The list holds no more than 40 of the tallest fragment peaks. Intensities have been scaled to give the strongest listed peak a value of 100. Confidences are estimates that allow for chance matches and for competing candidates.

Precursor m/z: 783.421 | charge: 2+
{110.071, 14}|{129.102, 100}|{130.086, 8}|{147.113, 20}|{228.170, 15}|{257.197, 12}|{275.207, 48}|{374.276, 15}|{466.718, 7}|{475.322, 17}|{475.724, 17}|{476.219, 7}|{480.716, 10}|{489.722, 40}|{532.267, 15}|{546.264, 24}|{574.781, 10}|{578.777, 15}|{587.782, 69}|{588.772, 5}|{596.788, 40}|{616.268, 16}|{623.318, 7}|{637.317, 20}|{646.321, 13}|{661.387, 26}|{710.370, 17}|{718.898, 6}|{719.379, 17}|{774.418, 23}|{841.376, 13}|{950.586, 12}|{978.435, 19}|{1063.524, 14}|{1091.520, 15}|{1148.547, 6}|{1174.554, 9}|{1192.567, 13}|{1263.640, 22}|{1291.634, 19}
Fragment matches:
147.113	y1 +K
275.207	y2 +K
374.276	y3 +V
475.322	y4 +T
661.387	y12 2+
718.898	y13 2+ +D
616.268	b5
841.376	b8 +PGA
978.435	b9 +H
489.722	b9 2+
1091.520	b10 +L
546.264	b10 2+
1192.567	b11 +T
596.788	b11 2+
1291.634	b12 +V
646.321	b12 2+
710.370	b13 2+ +K
129.102	y1-H2O
130.086	y1-NH3
257.197	y2-H2O
480.716	b9-H2O 2+
1174.554	b11-H2O
587.782	b11-H2O 2+
637.317	b12-H2O 2+
1063.524	a10
1263.640	a12
774.418	p-H2O 2+
228.170	int VK
110.071	imm. H
Hits: {"EDSQRPGAHLTVKK": "99%"}
Modifications: none
Elemental formula: C66H112N22O22
Theoretical neutral mass: 1564.8322 Da
Explained intensity: 85%
Bonds covered: 9 of 13
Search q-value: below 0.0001
Neutral mass: 1564.827 Da
Residues whose order the peaks leave open: S3-R5, P6-A8

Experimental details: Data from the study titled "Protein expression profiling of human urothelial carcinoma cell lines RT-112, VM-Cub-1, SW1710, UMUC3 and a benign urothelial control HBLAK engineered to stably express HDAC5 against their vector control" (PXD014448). The analysed material came from Homo sapiens. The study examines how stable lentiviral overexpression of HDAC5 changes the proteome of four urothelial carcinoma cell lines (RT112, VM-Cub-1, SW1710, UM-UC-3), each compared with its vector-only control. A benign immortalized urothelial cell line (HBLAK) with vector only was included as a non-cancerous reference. Digestion protease: trypsin. MS instrument: Q Exactive | fragmentation: HCD.